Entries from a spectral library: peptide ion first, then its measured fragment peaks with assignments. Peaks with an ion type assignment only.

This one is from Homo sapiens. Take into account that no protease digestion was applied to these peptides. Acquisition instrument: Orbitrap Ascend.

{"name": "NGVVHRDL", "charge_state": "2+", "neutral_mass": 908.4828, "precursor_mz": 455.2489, "mzs": [110.071, 144.077, 172.072, 253.130, 254.114, 270.648, 271.140, 393.236, 403.229, 508.264, 540.289, 622.332, 639.358, 738.427, 795.449, 909.488], "intensities": [4, 10, 12, 3, 5, 7, 24, 2, 11, 4, 47, 2, 100, 18, 20, 30], "annotation": ["imm(H)", "a2", "b2", "b3-H2O", "b3-NH3", "y4²⁺", "b3", "int VHR", "y3", "int VHRD", "y4", "y5-NH3", "y5", "y6", "y7", "p"]}
Conf.: 99%

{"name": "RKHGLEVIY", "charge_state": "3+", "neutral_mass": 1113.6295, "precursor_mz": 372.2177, "mzs": [136.076, 182.081, 592.370, 693.419, 703.400, 721.411, 792.486, 802.469, 820.479, 905.570, 933.563], "intensities": [74, 48, 21, 20, 10, 100, 91, 10, 93, 11, 7], "annotation": ["imm(Y)", "y1", "b5", "a6", "b6-H2O", "b6", "a7", "b7-H2O", "b7", "a8", "b8"]}
Conf.: 99%